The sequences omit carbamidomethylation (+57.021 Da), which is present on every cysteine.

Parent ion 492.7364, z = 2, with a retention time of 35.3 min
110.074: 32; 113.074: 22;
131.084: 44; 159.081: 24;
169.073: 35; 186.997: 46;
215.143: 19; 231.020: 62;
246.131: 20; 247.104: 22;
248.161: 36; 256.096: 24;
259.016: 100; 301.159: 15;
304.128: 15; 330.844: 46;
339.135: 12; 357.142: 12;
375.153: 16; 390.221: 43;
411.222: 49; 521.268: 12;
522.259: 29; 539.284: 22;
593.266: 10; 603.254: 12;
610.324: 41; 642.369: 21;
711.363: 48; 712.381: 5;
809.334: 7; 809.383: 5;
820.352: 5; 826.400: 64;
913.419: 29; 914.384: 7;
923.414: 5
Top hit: ASDTAQYTK
Probability: 99%
Modified residues: none
Elemental formula: C41H65N11O17
Mass error: +2.3 ppm
Cleavages seen: 7 of 8
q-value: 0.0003
Residues the ladder does not order: T8-K9
Assignments: y7+ 826.400 | y3+ 411.222 | y6+ 711.363 | y5+ 610.324 | y2+ 248.161 | y4-NH3+ 522.259 | y8+ 913.419 | b3-H2O+ 256.096 | y4+ 539.284 | b4+ 375.153 | y4-H2O+ 521.268 | b4-H2O+ 357.142 | y7-NH3+ 809.383 | b8-H2O+ 820.352

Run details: The study asks how abscisic acid signalling through protein phosphorylation changes during after-ripening, when barley seed dormancy is lost. Phosphoproteomes of embryos from barley grains were compared. Conditions of this sample: organism: Hordeum vulgare; material: seed embryo; extract: phosphopeptide enrichment (HAMMOC). Proteins were subjected to digestion with trypsin. Spectra were acquired on TripleTOF 5600.